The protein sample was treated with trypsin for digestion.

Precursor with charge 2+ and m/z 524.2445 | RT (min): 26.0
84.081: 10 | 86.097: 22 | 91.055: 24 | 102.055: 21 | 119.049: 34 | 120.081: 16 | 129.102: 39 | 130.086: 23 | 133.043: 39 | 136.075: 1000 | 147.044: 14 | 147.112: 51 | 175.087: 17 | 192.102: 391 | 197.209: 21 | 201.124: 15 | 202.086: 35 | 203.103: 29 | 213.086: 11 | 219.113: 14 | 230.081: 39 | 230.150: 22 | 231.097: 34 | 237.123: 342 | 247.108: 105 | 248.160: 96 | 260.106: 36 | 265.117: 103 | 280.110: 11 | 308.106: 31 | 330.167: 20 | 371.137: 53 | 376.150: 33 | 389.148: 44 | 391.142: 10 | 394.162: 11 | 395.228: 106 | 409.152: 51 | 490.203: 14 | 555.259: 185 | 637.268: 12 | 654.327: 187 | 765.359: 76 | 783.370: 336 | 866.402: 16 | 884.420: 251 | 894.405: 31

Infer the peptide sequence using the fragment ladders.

The precursor at m/z 524.2445 with charge 2+ has a neutral mass of 1046.474 Da.

The y ladder begins at 19.018 (water plus a proton) and is read from the C-terminus:
y1 147.112: +128.094 = K
y2 248.160: +101.048 = T
y3 395.228: +147.068 = F
y4 555.259: +160.031 = C(+57.02)
y5 654.327: +99.068 = V
y6 783.370: +129.043 = E
y7 884.420: +101.050 = T
The gap from the last y ion to the whole peptide (MH+) is 163.06, which corresponds to Y

The b ladder begins at 1.007 (a proton) and is read from the N-terminus:
b2 265.117: +264.110 = tentatively T + Y, order unknown
b3 394.162: +129.045 = E

The matched peptide is YTEVC[+57.0215]FTK, calculated mass 1046.474 Da.

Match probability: 99%
Assigned peaks: 84.081 imm(K-NH3); 102.055 imm(E); 120.081 imm(F); 129.102 y1-H2O; 130.086 y1-NH3; 133.043 imm(C(cam)); 136.075 imm(Y); 147.112 y1; 203.103 int(TE-CO); 213.086 int(TE-H2O); 230.150 y2-H2O; 231.097 int(TE); 237.123 a2; 247.108 b2-H2O; 248.160 y2; 260.106 int(VC[+57.0215]); 265.117 b2; 280.110 int(C[+57.0215]F-CO); 308.106 int(C[+57.0215]F); 330.167 int(TEV); 371.137 int(EVC[+57.0215]-H2O); 376.150 b3-H2O; 389.148 int(EVC[+57.0215]); 391.142 int(C[+57.0215]FT-H2O); 394.162 b3; 395.228 y3; 409.152 int(C[+57.0215]FT); 555.259 y4; 654.327 y5; 765.359 y6-H2O; 783.370 y6; 866.402 y7-H2O; 884.420 y7